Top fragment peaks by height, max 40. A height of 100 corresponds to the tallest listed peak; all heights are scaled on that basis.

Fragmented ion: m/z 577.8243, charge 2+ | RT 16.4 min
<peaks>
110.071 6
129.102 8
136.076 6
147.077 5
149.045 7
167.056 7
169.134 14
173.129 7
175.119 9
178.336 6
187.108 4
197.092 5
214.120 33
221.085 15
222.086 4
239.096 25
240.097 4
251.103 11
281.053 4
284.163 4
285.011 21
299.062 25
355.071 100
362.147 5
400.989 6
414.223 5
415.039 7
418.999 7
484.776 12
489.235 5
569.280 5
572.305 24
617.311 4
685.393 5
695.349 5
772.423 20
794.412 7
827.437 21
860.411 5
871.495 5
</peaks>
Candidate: VSPVSIPAEQK (0.99)
Modified residues: none
Calculated mass: 1153.6343 Da
Precursor error: -0.2 ppm
Matched intensity: 17%
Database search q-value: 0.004
Organism: Homo sapiens
Ion assignments:
y(1)-H2O	129.10
b(2)	187.11
b(3)	284.16
y(9)(2+)	484.78
y(5)	572.31
y(6)	685.39
y(7)	772.42
y(8)	871.50

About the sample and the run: Organism(s): Homo sapiens. Conditions of this sample: material: sperm; extract: acid-extracted protamines, gel bands of protamine 1 and 2. Protein cleavage by trypsin. The mass spectrometer was Orbitrap Fusion Lumos.